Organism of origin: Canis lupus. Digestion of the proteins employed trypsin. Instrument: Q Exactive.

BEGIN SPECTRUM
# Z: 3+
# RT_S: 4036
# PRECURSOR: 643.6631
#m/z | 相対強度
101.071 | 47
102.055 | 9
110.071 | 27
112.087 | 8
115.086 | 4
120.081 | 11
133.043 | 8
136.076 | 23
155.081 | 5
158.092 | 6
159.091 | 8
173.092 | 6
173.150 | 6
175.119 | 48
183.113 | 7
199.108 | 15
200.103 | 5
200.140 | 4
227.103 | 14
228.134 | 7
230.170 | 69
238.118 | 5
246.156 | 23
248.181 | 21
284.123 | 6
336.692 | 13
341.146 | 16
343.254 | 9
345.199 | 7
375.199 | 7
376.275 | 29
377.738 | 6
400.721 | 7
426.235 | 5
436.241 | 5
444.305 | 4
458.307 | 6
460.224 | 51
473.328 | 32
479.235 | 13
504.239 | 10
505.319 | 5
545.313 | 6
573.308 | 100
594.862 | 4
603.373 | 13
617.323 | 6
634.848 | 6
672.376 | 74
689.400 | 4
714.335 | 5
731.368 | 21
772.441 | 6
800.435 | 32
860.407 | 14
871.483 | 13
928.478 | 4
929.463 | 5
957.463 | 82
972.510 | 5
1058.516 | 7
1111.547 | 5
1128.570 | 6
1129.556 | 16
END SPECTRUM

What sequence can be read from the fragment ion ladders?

The precursor at m/z 643.6631, charge 3+, has a neutral mass of 1927.967 Da.

Starting from water plus a proton (19.018), the y series reads from the C-terminus:
y1 175.119: +156.101 = R
y2 246.156: +71.037 = A
y3 375.199: +129.043 = E
y4 504.239: +129.040 = E
y5 617.323: +113.084 = L/I
y6 731.368: +114.045 = N
y7 860.407: +129.039 = E
y8 957.463: +97.056 = P
y9 1058.516: +101.053 = T
y10 1129.556: +71.040 = A
The gap from the last y ion to the whole peptide (MH+) is 799.42, which corresponds to a gap (residues unknown)

Start at 1.007 (a proton) and follow the b series from the N-terminus:
b1 345.199: +344.192 = D with the terminal +229.16
b2 460.224: +115.025 = D
b3 573.308: +113.084 = L/I
b4 672.376: +99.068 = V
b5 800.435: +128.059 = Q
b7 972.510: +172.075 = a gap, perhaps A + T

The match is (tmt)-DDLVQATPENIEEAR (calculated mass 1927.969 Da). Note that the steps do not separate L from I.

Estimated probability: 99%
Interpreted peaks: 101.071 imm. Q, 102.055 imm. E, 112.087 imm. R-NH3, 155.081 internal AT-H2O, 158.092 y1-NH3, 173.092 internal AT, 175.119 y1, 199.108 internal TP, 200.103 internal QA, 200.140 internal VQ-CO, 227.103 internal PE, 228.134 internal VQ, 230.170 cleaved tag, 246.156 y2, 341.146 internal PEN, 345.199 b1, 375.199 y3, 460.224 b2, 479.235 y8(2+), 504.239 y4, 545.313 a3, 573.308 b3, 617.323 y5, 672.376 b4, 714.335 y6-NH3, 731.368 y6, 772.441 a5, 800.435 b5, 860.407 y7, 957.463 y8, 972.510 b7, 1058.516 y9, 1111.547 y10-H2O, 1129.556 y10